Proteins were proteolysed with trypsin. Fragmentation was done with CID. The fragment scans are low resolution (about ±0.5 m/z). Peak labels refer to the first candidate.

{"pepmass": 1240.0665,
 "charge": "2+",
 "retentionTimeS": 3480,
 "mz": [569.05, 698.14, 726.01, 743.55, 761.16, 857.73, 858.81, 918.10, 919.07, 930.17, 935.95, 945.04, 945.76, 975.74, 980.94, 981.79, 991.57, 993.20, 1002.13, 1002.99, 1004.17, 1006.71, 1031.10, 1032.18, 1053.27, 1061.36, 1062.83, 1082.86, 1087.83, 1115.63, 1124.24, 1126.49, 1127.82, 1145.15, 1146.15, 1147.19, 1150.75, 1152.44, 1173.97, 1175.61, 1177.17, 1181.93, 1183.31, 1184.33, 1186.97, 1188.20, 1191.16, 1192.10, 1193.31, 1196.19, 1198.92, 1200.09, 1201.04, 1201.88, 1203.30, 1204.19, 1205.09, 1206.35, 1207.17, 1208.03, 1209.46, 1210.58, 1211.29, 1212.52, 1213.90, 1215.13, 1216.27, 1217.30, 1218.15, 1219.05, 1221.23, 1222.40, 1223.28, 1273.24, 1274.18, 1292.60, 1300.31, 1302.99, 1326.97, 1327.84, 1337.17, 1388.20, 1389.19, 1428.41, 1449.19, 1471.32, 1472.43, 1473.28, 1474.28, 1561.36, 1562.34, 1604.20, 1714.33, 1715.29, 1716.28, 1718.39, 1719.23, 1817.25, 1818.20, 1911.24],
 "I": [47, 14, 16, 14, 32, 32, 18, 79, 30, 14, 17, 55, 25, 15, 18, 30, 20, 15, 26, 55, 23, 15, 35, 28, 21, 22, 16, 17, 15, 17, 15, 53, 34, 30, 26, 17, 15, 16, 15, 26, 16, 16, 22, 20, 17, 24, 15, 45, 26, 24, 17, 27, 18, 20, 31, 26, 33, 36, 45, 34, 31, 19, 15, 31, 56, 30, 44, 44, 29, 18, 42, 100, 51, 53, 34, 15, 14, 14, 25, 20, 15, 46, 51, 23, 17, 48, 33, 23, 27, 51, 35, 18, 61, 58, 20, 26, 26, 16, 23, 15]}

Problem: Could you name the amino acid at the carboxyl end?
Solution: Lysine, i.e. K.

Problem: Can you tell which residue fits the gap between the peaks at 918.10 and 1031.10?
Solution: The residue mass of leucine or isoleucine (L/I) is 113.08, which matches the gap of 113.00.

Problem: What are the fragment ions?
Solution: 569.05 is y5, 698.14 is y6, 918.10 is y8, 1031.10 is y9, 1145.15 is y10, 1273.24 is y11, 1388.20 is y12, 1718.39 is y15, 945.04 is y17 2+, 1002.13 is y18 2+, 1126.49 is y20 2+, 761.16 is b7, 1206.35 is b11, 1561.36 is b14, 1188.20 is b11-H2O, 919.07 is y8 M+1, 1032.18 is y9 M+1, 1146.15 is y10 M+1, 1274.18 is y11 M+1, 1562.34 is b14 M+1, 1719.23 is y15 M+1

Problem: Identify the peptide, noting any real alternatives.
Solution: {"NLFTDAVNTDDKNIGYEGSYDK": 0.99}

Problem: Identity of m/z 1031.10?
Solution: The signal at m/z 1031.10 corresponds to y9, namely the last 9 residues (IGYEGSYDK), charge 1+.

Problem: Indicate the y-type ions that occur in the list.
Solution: y5, y6, y8, y9, y10, y11, y12, y15, y17, y18 and y20.

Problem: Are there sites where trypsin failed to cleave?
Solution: Cleavage was missed after K12, for a total of 1.